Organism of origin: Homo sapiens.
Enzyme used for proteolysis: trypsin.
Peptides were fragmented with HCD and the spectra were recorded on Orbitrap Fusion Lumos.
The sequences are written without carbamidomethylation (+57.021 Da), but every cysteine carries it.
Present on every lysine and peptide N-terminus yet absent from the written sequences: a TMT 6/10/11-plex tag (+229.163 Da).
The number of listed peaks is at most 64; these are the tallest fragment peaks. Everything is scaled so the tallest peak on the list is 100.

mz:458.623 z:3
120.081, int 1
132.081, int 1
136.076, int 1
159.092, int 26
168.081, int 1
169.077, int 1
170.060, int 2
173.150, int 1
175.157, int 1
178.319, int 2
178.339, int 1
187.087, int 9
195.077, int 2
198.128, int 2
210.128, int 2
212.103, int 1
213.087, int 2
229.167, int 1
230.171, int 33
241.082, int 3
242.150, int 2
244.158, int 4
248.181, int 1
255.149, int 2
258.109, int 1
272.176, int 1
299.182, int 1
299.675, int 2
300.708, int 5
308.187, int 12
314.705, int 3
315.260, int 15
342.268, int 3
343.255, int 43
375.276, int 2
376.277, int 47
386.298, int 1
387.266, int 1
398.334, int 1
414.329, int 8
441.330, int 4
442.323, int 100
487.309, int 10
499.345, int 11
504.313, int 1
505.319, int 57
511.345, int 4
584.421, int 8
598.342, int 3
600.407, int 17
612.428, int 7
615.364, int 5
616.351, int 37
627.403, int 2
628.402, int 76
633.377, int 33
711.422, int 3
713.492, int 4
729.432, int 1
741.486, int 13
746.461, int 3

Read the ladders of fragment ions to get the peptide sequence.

Converting the precursor at m/z 458.623 (3+) to neutral mass gives 1372.847 Da.

y series | from C-terminus | start H2O + H+ (19.018):
y1 376.277: +357.259 = K(+229.16)
y2 505.319: +129.042 = E
y3 633.377: +128.058 = Q
y4 746.461: +113.084 = L/I
Taking the last y ion from MH+ leaves 627.39 = a gap of unknown composition

In the b series, reading runs from the N-terminus and begins at a proton (1.007):
b1 343.255: +342.248 = L/I with the terminal +229.16
b2 442.323: +99.068 = V
b3 628.402: +186.079 = W
b4 741.486: +113.084 = L/I
Going from the last b ion to the whole peptide (MH+ minus water): 614.36 = a gap of unknown composition

The match is IVWLQEK (calculated mass 1372.848 Da). The mass differences alone cannot distinguish L from I.

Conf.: 99%
Fragment ions: 159.092 is immonium W; 230.171 is whole tag; 242.150 is internal LQ; 244.158 is y2-H2O++; 258.109 is internal QE; 308.187 is y3-H2O++; 315.260 is a1; 343.255 is b1; 376.277 is y1; 414.329 is a2; 442.323 is b2; 487.309 is y2-H2O; 505.319 is y2; 600.407 is a3; 615.364 is y3-H2O; 616.351 is y3-NH3; 628.402 is b3; 633.377 is y3; 713.492 is a4; 729.432 is y4-NH3; 741.486 is b4; 746.461 is y4